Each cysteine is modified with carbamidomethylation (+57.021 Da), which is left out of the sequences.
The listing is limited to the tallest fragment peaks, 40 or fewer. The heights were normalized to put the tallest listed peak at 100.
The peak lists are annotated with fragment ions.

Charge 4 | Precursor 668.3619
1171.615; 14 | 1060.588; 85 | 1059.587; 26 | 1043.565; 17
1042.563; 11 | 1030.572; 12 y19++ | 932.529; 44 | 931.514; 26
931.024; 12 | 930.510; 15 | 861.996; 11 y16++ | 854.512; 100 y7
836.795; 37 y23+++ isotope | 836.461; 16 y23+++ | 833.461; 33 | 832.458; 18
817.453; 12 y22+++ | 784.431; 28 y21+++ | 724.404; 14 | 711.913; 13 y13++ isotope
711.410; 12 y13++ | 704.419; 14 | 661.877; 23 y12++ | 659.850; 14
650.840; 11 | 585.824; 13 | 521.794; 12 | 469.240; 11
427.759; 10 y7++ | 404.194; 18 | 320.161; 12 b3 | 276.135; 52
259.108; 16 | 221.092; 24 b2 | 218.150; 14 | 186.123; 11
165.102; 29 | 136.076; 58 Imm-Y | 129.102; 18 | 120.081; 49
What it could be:
1) YGVYQSLHTTVVGPEGKPLEVQIR	fairly high, 90%
Modified residues: none
Chemical formula: C121H192N32O36
Calculated mass: 2669.4177 Da
Error: +0.3 ppm
Matched intensity: 38%
Cleavages seen: 8 of 23
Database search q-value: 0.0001
Source protein: Bifunctional (p)ppGpp synthase/hydrolase RelA (relA, P9WHG9)
Position in protein: 306-329
Order not shown by the fragments: Y4-Q5, S6-H8, T9-V11, G13-K17, P18-R24

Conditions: Sample source (organism): Mycobacterium tuberculosis H37Rv. Proteolytic enzyme: trypsin. Mass spectrometer used: Orbitrap Eclipse.